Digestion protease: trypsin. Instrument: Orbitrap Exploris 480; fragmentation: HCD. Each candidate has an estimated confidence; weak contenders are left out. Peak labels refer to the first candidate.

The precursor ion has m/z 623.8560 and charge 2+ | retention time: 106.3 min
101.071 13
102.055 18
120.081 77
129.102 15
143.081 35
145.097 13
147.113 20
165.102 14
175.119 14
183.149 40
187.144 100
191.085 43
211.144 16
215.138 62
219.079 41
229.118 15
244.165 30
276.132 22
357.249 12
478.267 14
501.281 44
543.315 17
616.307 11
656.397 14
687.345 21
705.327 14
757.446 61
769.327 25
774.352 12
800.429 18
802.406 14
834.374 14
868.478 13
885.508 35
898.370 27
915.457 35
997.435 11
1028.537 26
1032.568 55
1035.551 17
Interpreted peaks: 147.113 = y1 +K, 244.165 = y2 +P, 357.249 = y3 +L, 543.315 = y5 +AD, 656.397 = y6 +I, 757.446 = y7 +T, 885.508 = y8 +Q, 1032.568 = y9 +F, 215.138 = b2 +TL, 129.102 = y1-H2O, 868.478 = y8-NH3, 187.144 = a2, 183.149 = int LP-CO, 211.144 = int LP, 229.118 = int DL, 276.132 = int FQ, 101.071 = Q immonium, 120.081 = F immonium
What it could be:
1. TLFQTIADLPK: 0.99
Backbone bonds with an ion: 8 of 10
Precursor neutral mass: 1245.697 Da
Residues the ladder does not order: T1-L2, A7-D8
Further peaks fit a co-eluting peptide: SMLDLADPAWK, charge 2, m/z 623.81; its peaks: 219.079 = b2, 501.281 = y4, 616.307 = y5, 687.345 = y6, 800.429 = y7, 915.457 = y8, 1028.537 = y9